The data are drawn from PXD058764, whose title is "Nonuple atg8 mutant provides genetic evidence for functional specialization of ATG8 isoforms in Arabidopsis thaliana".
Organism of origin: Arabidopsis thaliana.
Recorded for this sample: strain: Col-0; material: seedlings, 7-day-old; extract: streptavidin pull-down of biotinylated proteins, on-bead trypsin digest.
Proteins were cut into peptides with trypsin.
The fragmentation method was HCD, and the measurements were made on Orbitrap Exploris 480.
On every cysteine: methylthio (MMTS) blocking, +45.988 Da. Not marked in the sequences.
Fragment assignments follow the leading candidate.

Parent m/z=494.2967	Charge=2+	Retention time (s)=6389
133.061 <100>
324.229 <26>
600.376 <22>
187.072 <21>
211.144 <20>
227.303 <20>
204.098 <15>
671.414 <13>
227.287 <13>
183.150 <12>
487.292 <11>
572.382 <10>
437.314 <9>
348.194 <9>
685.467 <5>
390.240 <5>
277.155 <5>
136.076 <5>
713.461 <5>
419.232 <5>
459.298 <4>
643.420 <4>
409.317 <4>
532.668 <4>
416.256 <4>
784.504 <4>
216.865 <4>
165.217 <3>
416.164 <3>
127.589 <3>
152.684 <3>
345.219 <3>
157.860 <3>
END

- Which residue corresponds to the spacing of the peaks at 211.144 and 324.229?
  A gap of 113.085 fits leucine or isoleucine (L/I), residue mass 113.084.

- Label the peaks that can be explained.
  133.061  y1
204.098  y2
211.144  b2
324.229  b3
437.314  b4
600.376  b5
713.461  b6
784.504  b7
187.072  y2-NH3
183.150  a2
409.317  a4
572.382  a5
685.467  a6
277.155  IY internal
348.194  YLA internal
390.240  LIY internal
419.232  YLAA internal
487.292  PLIY internal
671.414  PLIYLA internal
136.076  Y immonium

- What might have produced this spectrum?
  LPLIYLAAN, 99%